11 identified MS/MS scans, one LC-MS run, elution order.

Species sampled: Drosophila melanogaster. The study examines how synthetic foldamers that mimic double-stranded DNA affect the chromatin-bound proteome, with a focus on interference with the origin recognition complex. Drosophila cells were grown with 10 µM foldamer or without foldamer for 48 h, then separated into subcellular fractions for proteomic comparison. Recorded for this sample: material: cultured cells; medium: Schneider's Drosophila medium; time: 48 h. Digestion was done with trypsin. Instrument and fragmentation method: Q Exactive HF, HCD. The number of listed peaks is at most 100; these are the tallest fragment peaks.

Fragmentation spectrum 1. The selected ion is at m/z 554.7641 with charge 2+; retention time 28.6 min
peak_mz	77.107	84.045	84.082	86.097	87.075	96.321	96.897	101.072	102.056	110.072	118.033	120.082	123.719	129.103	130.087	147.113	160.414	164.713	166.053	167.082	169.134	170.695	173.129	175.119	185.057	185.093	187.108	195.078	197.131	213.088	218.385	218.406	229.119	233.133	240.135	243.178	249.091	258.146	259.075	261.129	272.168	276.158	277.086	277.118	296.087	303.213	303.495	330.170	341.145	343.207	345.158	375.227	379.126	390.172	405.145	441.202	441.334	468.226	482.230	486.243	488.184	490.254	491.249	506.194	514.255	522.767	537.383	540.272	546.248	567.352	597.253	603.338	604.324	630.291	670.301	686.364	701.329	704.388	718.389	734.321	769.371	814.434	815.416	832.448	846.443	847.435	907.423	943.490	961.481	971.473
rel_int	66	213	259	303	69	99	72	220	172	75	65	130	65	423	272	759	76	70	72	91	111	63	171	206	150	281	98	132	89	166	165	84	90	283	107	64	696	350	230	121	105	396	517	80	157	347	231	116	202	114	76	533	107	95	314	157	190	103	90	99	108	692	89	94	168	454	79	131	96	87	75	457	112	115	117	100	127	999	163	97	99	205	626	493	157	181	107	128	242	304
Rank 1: M(+15.99)EQTIDVEK
Conf.: 0.99
Mass error: +1.7 ppm; Protein: Geranylgeranyl transferase type-2 subunit beta (RabGGTb, Q9XZ68)
What each peak is: {"704.388": "y6", "147.113": "y1", "249.091": "a2", "490.254": "y4", "815.416": "y7-NH3", "375.227": "y3", "277.086": "b2", "832.448": "y7", "603.338": "y5", "522.767": "precursor-CH4SO++", "129.103": "y1-H2O", "276.158": "y2", "258.146": "y2-H2O", "405.145": "b3", "86.097": "imm L/I", "130.087": "y1-NH3", "84.082": "imm K-NH3", "961.481": "y8", "259.075": "b2-H2O", "101.072": "imm Q", "84.045": "imm E-H2O", "814.434": "y7-H2O", "341.145": "b3-CH4SO", "102.056": "imm E", "213.088": "b2-CH4SO", "943.490": "y8-H2O", "330.170": "internal TID", "488.184": "b4-H2O", "546.248": "precursor-NH3++", "506.194": "b4", "229.119": "internal ID"}

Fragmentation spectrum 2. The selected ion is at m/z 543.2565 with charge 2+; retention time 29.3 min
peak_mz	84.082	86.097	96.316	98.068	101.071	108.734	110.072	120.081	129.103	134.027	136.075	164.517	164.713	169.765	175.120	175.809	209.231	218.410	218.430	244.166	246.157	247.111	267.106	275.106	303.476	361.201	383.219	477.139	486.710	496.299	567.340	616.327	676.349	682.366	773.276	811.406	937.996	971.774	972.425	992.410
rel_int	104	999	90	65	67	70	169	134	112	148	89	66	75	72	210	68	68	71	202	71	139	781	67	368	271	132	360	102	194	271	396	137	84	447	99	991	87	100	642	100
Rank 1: LC[+58.0055]EDAIHAR
Conf.: 0.90
Protein: Vinculin (Vinc, O46037)
What each peak is: {"86.097": "imm L/I", "811.406": "y7", "247.111": "a2", "972.425": "y8", "682.366": "y6", "567.340": "y5", "275.106": "b2", "383.219": "y3", "496.299": "y4", "175.120": "y1", "486.710": "y8++", "110.072": "imm H", "246.157": "y2"}

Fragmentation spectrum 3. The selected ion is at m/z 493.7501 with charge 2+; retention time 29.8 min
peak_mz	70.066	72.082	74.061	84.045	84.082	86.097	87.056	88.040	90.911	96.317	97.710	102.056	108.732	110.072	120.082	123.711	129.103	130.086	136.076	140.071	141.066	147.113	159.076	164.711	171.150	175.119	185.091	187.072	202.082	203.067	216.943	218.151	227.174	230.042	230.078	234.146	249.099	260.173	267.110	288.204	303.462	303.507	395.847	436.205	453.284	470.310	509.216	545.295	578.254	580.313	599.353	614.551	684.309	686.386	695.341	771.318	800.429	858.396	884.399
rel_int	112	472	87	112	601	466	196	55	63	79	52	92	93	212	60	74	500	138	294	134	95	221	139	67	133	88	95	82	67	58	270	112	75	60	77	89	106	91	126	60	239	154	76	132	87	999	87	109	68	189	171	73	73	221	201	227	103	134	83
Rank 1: KYDYELR
Conf.: 0.99
Mass error: -1.3 ppm; Protein: GM13341p (Dmel\CG2100, Q9VNH2)
What each peak is: {"84.082": "imm K-NH3", "86.097": "imm L/I", "136.076": "imm Y", "695.341": "y5", "580.313": "y4", "858.396": "y6", "84.045": "imm E-H2O", "102.056": "imm E", "175.119": "y1", "288.204": "y2", "88.040": "imm D"}

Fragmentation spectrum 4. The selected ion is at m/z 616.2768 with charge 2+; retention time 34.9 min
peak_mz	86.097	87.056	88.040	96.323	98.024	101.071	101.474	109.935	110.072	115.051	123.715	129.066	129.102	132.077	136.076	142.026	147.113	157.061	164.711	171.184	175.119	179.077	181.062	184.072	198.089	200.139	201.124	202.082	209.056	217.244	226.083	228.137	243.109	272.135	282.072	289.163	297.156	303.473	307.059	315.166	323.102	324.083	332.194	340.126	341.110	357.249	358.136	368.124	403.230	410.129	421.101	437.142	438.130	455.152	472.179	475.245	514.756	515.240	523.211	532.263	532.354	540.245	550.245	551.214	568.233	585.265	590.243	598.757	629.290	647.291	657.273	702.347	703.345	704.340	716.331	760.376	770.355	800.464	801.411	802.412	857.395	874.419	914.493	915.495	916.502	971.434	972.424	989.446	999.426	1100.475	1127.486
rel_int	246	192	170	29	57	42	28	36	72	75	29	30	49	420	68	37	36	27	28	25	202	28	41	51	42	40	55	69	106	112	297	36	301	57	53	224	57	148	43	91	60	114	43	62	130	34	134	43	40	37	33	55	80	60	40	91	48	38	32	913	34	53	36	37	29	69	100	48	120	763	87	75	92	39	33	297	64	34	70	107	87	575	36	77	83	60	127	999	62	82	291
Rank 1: NQDNLDGWNR
Conf.: 0.99
Mass error: +1.0 ppm
What each peak is: {"989.446": "y8", "532.263": "y4", "647.291": "y5", "874.419": "y7", "243.109": "b2", "760.376": "y6", "226.083": "b2-NH3", "86.097": "imm L/I", "289.163": "y2", "175.119": "y1", "87.056": "a1", "88.040": "imm D", "358.136": "b3", "341.110": "b3-NH3", "972.424": "y8-NH3", "475.245": "y3", "857.395": "y7-NH3", "1100.475": "y9-NH3", "585.265": "b5", "340.126": "b3-H2O", "971.434": "y8-H2O", "455.152": "b4-NH3", "272.135": "y2-NH3", "101.071": "imm Q", "472.179": "b4", "200.139": "internal NL-CO", "515.240": "y4-NH3", "550.245": "y9-H2O++", "228.137": "internal NL", "568.233": "b5-NH3"}
Further peaks fit a co-eluting peptide: NSIIVSPDAGGAK (2+), giving y1 147.113, b2 202.082, b3 315.166, y4 332.194, y5 403.230, y8 702.347, y9 801.411, y10 914.493

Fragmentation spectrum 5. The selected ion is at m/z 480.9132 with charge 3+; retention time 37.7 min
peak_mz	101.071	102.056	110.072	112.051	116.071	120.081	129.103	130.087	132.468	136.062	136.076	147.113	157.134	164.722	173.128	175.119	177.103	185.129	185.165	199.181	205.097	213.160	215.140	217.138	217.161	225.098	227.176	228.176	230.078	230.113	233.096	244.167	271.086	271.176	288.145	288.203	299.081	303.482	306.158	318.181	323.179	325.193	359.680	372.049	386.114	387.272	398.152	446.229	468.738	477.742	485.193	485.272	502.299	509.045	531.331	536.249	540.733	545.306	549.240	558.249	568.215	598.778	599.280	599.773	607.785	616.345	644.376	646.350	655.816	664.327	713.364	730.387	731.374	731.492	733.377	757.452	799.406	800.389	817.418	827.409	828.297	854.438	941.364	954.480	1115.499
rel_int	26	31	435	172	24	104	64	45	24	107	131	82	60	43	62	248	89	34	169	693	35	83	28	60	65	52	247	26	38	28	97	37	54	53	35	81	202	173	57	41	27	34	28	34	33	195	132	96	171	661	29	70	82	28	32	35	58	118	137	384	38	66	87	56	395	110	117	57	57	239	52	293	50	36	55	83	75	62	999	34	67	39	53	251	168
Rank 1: LLVC[+58.0055]HSNNDVLR
Conf.: 0.90
Protein: Bifunctional glutamate/proline--tRNA ligase (GluProRS, P28668)
What each peak is: {"817.418": "y7", "199.181": "a2", "477.742": "y8++", "110.072": "imm H", "607.785": "y10++", "558.249": "y9++", "730.387": "y6", "954.480": "y8", "175.119": "y1", "227.176": "b2", "664.327": "y11++", "299.081": "internal C[+58.0055]H", "387.272": "y3", "468.738": "y8-H2O++", "185.165": "internal LV-CO", "1115.499": "y9", "549.240": "y9-H2O++", "398.152": "internal VC[+58.0055]H", "616.345": "y5", "599.280": "y10-H2O++ iso1", "213.160": "internal LV", "502.299": "y4", "288.203": "y2", "799.406": "y7-H2O", "485.272": "y4-NH3", "598.778": "y10-H2O++", "800.389": "y7-NH3", "655.816": "y11-NH3++", "271.086": "internal C[+58.0055]H-CO", "271.176": "y2-NH3", "713.364": "y6-NH3", "225.098": "internal HS", "230.078": "internal ND", "386.114": "internal C[+58.0055]HS"}

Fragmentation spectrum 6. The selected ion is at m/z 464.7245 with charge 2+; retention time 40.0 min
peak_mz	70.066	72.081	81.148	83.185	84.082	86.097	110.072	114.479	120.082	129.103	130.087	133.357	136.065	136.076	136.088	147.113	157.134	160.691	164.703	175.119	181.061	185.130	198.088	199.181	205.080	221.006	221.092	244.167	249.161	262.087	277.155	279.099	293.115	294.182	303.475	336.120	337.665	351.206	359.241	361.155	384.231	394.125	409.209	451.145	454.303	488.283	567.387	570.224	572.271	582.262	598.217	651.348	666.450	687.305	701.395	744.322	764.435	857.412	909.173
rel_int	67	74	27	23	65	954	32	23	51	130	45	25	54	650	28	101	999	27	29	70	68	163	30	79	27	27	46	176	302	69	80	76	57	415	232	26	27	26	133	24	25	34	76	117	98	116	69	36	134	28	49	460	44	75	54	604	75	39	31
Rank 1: ALGDYDFK
Conf.: 0.99
Mass error: +0.7 ppm
What each peak is: {"157.134": "a2", "86.097": "imm L/I", "136.076": "imm Y", "744.322": "y6", "294.182": "y2", "185.130": "b2", "572.271": "y4", "129.103": "y1-H2O", "451.145": "internal GDYD", "147.113": "y1", "277.155": "y2-NH3", "409.209": "y3", "279.099": "internal DY", "687.305": "y5", "84.082": "imm K-NH3", "120.082": "imm F", "130.087": "y1-NH3", "857.412": "y7", "394.125": "internal DYD", "336.120": "internal GDY"}

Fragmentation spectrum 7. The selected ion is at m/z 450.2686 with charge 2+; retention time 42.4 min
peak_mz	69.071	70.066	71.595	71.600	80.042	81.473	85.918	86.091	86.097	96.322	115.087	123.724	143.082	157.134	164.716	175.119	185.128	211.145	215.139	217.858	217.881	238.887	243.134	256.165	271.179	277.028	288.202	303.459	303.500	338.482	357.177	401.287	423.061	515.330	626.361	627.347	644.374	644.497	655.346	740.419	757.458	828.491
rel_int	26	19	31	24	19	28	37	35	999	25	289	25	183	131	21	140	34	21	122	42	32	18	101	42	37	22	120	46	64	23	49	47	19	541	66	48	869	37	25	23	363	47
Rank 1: AAIENILR
Conf.: 0.99
Mass error: -1.1 ppm; Protein: Inositol-3-phosphate synthase (Inos, O97477)
What each peak is: {"86.097": "imm L/I", "644.374": "y5", "515.330": "y4", "757.458": "y6", "115.087": "a2", "143.082": "b2", "175.119": "y1", "157.134": "internal AI-CO", "215.139": "internal IE-CO", "288.202": "y2", "243.134": "internal IE", "626.361": "y5-H2O", "357.177": "internal IEN", "627.347": "y5-NH3", "828.491": "y7", "401.287": "y3", "256.165": "b3", "271.179": "y2-NH3", "185.128": "internal AI"}

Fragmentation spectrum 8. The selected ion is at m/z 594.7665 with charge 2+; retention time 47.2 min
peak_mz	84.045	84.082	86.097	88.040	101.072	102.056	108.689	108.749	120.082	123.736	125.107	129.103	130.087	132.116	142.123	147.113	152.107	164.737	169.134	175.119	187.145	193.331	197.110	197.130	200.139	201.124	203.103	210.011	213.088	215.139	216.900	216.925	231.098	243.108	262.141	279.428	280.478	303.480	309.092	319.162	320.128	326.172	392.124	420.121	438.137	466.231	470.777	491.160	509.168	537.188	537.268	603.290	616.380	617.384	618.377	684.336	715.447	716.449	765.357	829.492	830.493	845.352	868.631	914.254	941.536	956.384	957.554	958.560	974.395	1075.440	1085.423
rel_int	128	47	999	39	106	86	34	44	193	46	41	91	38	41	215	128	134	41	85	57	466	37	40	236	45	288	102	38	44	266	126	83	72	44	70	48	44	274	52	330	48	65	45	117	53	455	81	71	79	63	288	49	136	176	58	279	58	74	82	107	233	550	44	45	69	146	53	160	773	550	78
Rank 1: LTEC[+58.0055]FAFGDK
Conf.: 0.90
What each peak is: {"86.097": "imm L/I", "974.395": "y8", "845.352": "y7", "1075.440": "y9", "187.145": "a2", "466.231": "y4", "319.162": "y3", "537.268": "y5", "684.336": "y6", "215.139": "b2", "197.130": "b2-H2O", "120.082": "imm F", "956.384": "y8-H2O", "84.045": "imm E-H2O", "147.113": "y1", "420.121": "internal EC[+58.0055]F-H2O", "203.103": "internal TE-CO", "129.103": "y1-H2O", "102.056": "imm E", "509.168": "internal EC[+58.0055]FA", "231.098": "internal TE", "262.141": "y2", "326.172": "b3-H2O", "438.137": "internal EC[+58.0055]F", "309.092": "internal C[+58.0055]F", "320.128": "internal FGD", "84.082": "imm K-NH3", "213.088": "internal TE-H2O", "88.040": "imm D", "130.087": "y1-NH3"}
Further peaks fit a co-eluting peptide: DLQNVNITLR (2+), giving y1 175.119, y5 616.380, y6 715.447, y7 829.492, y8 957.554

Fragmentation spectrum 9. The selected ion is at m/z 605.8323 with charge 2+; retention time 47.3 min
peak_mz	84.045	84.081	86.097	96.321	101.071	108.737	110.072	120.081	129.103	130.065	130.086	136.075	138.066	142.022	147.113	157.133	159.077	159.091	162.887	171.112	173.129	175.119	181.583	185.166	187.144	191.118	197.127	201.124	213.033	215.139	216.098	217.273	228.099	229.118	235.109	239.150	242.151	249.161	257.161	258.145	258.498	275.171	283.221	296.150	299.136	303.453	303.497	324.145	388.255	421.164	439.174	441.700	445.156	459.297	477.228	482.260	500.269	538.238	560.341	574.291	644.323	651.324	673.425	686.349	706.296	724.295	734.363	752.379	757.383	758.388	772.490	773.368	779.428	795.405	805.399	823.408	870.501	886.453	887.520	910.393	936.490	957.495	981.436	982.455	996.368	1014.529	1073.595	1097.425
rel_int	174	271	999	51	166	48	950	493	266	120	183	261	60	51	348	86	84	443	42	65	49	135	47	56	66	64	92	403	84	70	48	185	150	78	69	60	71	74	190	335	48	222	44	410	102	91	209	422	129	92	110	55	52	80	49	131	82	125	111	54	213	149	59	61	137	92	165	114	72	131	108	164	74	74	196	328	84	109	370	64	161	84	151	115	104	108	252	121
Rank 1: HWDVLTAIQK
Conf.: 0.99
Mass error: -0.5 ppm; Protein: Calcyclin-binding protein (Dmel\CG3226, Q9W3Y3)
What each peak is: {"86.097": "imm L/I", "110.072": "imm H", "159.091": "imm W", "324.145": "b2", "296.150": "a2", "887.520": "y8", "147.113": "y1", "258.145": "y2-NH3", "823.408": "b7", "84.081": "imm K-NH3", "129.103": "y1-H2O", "1073.595": "y9", "275.171": "y2", "805.399": "b7-H2O", "257.161": "y2-H2O", "130.086": "y1-NH3", "84.045": "imm Q-NH3", "101.071": "imm Q", "734.363": "b6-H2O", "936.490": "b8", "651.324": "b5", "388.255": "y3", "538.238": "b4", "752.379": "b6", "560.341": "y5", "439.174": "b3", "772.490": "y7", "197.127": "internal LT-H2O", "421.164": "b3-H2O", "870.501": "y8-NH3", "459.297": "y4", "242.151": "internal IQ", "215.139": "internal LT", "187.144": "internal LT-CO", "673.425": "y6"}

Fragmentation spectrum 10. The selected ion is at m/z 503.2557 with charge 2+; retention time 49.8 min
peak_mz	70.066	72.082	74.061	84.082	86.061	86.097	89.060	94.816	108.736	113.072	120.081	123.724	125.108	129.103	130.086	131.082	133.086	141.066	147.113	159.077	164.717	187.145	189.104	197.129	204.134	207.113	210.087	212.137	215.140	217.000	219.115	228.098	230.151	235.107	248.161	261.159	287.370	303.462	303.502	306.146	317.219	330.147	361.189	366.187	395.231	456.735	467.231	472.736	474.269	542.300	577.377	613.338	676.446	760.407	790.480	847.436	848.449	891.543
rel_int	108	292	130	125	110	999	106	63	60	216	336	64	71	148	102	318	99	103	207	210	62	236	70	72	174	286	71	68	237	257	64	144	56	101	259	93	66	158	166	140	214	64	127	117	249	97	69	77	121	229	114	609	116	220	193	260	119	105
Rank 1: GTSFAFFTK
Conf.: 0.99
Mass error: +0.1 ppm; Protein: ATP-dependent RNA helicase p62 (Rm62, P19109)
What each peak is: {"613.338": "y5", "120.081": "imm F", "131.082": "a2", "847.436": "y7", "248.161": "y2", "395.231": "y3", "542.300": "y4", "760.407": "y6", "159.077": "b2", "147.113": "y1", "129.103": "y1-H2O", "228.098": "b3-H2O", "306.146": "internal SFA", "74.061": "imm T", "84.082": "imm K-NH3", "141.066": "b2-H2O", "130.086": "y1-NH3", "467.231": "internal AFFT", "230.151": "y2-H2O"}
Further peaks fit a co-eluting peptide: LTNVFIIGK (2+), giving y2 204.134, b2 215.140, y3 317.219, y5 577.377, y6 676.446, y7 790.480

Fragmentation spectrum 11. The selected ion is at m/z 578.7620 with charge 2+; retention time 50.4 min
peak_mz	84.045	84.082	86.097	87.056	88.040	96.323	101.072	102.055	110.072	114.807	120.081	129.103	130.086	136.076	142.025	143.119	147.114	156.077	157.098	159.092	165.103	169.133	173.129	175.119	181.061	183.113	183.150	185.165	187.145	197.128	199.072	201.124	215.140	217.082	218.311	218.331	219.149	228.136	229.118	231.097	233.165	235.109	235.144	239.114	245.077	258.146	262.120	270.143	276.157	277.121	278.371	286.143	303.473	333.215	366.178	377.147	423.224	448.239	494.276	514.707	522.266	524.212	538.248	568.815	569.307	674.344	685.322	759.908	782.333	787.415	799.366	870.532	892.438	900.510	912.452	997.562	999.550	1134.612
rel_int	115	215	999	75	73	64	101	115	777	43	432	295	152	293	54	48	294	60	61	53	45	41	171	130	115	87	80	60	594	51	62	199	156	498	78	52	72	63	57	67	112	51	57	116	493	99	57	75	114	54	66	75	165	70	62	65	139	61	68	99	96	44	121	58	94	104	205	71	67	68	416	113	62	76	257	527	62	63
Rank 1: DEINFDFEK
Conf.: 0.99
Mass error: +0.9 ppm; Protein: Glycerol-3-phosphate acyltransferase 4, isoform D (Gpat4, A0A0B4LGJ9)
What each peak is: {"86.097": "imm L/I", "217.082": "a2", "245.077": "b2", "120.081": "imm F", "799.366": "y6", "129.103": "y1-H2O", "147.114": "y1", "912.452": "y7", "84.082": "imm K-NH3", "685.322": "y5", "130.086": "y1-NH3", "423.224": "y3", "538.248": "y4", "102.055": "imm E", "84.045": "imm E-H2O", "276.157": "y2", "258.146": "y2-H2O", "87.056": "imm N", "88.040": "a1", "782.333": "y6-NH3", "377.147": "internal NFD", "524.212": "internal NFDF"}